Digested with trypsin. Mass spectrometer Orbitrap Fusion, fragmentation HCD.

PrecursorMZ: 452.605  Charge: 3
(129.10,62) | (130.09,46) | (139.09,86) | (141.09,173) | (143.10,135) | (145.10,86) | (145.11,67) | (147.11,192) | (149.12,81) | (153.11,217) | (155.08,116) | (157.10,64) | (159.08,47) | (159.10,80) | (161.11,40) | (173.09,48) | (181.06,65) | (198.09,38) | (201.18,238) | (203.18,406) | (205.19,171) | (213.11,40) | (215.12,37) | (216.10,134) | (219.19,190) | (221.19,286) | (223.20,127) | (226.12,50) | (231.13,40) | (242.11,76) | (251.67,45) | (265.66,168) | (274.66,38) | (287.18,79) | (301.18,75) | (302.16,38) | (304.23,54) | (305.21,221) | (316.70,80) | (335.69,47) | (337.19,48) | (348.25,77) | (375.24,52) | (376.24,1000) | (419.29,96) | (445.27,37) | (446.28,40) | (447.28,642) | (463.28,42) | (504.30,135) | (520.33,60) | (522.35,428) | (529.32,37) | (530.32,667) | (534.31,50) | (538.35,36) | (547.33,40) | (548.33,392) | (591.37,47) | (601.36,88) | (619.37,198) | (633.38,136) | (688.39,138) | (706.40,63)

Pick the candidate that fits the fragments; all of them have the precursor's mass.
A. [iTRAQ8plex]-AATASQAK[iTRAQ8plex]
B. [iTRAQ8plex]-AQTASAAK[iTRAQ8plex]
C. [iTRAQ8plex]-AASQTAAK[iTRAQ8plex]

Result: A, [iTRAQ8plex]-AATASQAK[iTRAQ8plex].

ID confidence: high
Fragment matches: {"int(AT-H2O)": 155.08, "int(AS)": 159.08, "int(AT)": 173.09, "intact tag": 305.21, "a_1": 348.25, "b_1": 376.24, "a_2": 419.29, "b_2": 447.28, "a_3": 520.33, "y_2": 522.35, "b_3-H2O": 530.32, "b_3": 548.33, "a_4": 591.37, "b_4-H2O": 601.36, "b_4": 619.37, "y_3-NH3": 633.38, "b_5-H2O": 688.39, "b_5": 706.40}